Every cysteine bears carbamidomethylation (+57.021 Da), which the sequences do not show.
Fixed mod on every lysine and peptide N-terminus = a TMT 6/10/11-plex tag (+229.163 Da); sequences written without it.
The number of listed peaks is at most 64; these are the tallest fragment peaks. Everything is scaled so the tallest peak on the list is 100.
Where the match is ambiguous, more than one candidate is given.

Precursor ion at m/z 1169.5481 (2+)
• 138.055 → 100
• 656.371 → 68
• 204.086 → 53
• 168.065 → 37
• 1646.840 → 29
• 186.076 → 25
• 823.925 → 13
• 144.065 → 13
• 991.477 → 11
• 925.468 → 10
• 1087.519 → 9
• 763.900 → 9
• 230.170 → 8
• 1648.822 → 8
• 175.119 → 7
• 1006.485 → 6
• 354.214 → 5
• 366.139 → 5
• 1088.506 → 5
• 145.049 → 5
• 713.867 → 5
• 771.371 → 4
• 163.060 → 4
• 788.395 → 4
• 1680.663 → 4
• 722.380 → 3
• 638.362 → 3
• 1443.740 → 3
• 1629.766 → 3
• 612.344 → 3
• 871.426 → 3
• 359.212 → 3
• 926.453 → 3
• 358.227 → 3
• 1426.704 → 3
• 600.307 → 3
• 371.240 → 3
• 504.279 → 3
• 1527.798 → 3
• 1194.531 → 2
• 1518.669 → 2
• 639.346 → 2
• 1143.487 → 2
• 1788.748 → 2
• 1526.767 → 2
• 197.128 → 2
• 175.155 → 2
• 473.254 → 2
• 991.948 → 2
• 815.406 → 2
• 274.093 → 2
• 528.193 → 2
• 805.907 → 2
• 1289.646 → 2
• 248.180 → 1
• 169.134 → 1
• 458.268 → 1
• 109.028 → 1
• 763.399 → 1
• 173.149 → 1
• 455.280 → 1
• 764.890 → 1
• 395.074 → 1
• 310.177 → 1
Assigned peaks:
mz,ion
138.055,HexNAc fragment
656.371,y6
204.086,HexNAc
168.065,HexNAc-2H2O
1646.840,Y1
186.076,HexNAc-H2O
823.925,Y1^2+
144.065,HexNAc fragment
925.468,Y2^2+
1087.519,Y4^2+
230.170,cleaved tag
175.119,y1
1006.485,Y3^2+
354.214,y3-NH3
366.139,HexHexNAc
771.371,b5-NH3
788.395,b5
722.380,Y0^2+
638.362,y6-H2O
359.212,b1
371.240,y3
639.346,y6-NH3
197.128,internal PV
473.254,b2
528.193,Hex2HexNAc
169.134,internal PV-CO
458.268,y4
Peptide: EN[+892.3172]ISDPTSPVR with an M+2 precursor
ID confidence: 90%
Modifications: an N-glycan of composition HexNAc2Hex3 on N2
Share of listed intensity explained: 79%
Backbone bonds with an ion: 6 of 10
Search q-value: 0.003
Order not shown by the fragments: I3-D5, P6-T7, P9-V10

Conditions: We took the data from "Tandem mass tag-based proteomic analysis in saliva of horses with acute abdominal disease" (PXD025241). The sample was taken from Equus caballus. Sample details: material: saliva; mixed conditions: acute abdominal disease and healthy horses with pooled internal standard. Protein digestion was performed with trypsin. Instrument = Q Exactive Plus.